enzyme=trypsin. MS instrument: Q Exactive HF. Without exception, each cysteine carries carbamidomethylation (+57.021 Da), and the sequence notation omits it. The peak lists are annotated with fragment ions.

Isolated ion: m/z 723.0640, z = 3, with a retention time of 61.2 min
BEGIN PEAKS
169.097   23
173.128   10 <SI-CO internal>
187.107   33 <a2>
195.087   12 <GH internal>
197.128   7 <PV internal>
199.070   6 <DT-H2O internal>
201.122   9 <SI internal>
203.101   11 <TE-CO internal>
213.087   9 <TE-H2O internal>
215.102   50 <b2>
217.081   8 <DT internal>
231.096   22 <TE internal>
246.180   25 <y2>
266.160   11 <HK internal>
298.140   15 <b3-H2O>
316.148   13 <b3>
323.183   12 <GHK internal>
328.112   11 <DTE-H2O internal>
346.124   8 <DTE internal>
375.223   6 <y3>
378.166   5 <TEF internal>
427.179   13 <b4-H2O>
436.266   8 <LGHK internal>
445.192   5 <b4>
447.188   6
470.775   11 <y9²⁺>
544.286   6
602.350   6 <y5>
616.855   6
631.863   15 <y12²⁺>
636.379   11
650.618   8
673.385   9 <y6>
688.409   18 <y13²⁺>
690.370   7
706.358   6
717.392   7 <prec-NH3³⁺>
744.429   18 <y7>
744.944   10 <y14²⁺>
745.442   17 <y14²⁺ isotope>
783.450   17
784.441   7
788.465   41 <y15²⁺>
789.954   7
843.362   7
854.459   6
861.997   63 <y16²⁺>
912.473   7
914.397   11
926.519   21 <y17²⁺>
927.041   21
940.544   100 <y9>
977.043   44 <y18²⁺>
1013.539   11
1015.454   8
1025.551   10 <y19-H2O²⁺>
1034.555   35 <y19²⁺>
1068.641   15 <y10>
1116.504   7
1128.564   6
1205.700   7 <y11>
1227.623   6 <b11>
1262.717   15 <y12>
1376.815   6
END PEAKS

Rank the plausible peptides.
VDTEFSILGHKPVAANLEVK [99%]

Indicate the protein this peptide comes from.
Apolipophorins (100120378, A0A7M7G5E8), residues 2357 to 2376.

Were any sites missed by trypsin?
Count: 0.